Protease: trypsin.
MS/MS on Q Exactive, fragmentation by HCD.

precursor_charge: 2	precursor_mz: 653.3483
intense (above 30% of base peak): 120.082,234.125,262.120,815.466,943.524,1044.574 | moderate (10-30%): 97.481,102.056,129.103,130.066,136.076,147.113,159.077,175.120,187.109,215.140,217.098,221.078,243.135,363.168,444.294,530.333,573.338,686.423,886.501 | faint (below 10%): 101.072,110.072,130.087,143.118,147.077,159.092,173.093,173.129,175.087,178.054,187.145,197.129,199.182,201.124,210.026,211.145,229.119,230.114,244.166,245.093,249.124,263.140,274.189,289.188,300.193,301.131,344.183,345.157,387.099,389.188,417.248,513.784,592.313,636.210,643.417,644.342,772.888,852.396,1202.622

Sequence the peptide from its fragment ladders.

The neutral mass calculated from the precursor m/z 653.3483 and charge 2+ is 1304.682 Da.

y ladder (C-terminus first), start = water + proton (19.018):
y1 175.120: +156.102 = R
y2 274.189: +99.069 = V
y4 444.294: +170.105 = perhaps A + V, or G + L/I (order unknown)
y5 573.338: +129.044 = E
y6 686.423: +113.085 = L/I
y7 815.466: +129.043 = E
y8 886.501: +71.035 = A
y9 943.524: +57.023 = G
y10 1044.574: +101.050 = T
Going from the last y ion to the whole peptide (MH+): 261.12 = perhaps F + N (order unknown)

Beginning at a proton (1.007), read the b ions from the N-terminus:
b2 262.120: +261.113 = perhaps F + N (order unknown)
b3 363.168: +101.048 = T

What the steps support is [261.113]TGAELE[170.105]VR; they leave the rest open. L = Leu or Ile.

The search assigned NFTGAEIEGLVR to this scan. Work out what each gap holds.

NF accounts for the 261.113 gap (calc. 261.111).
GL accounts for the 170.105 gap (calc. 170.106).
Calculated mass 1304.672 Da; observed 1304.682 Da.

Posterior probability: 0.99
Assignments: 102.056 [E immonium] | 120.082 [F immonium] | 159.077 [int. TG] | 175.120 [y1] | 215.140 [int. EI-CO] | 230.114 [int. TGA] | 234.125 [a2] | 243.135 [int. EI] | 245.093 [b2-NH3] | 249.124 [int. FT] | 262.120 [b2] | 274.189 [y2] | 345.157 [b3-H2O] | 363.168 [b3] | 444.294 [y4] | 513.784 [y10-H2O++] | 573.338 [y5] | 644.342 [precursor-H2O++] | 686.423 [y6] | 815.466 [y7] | 886.501 [y8] | 943.524 [y9] | 1044.574 [y10]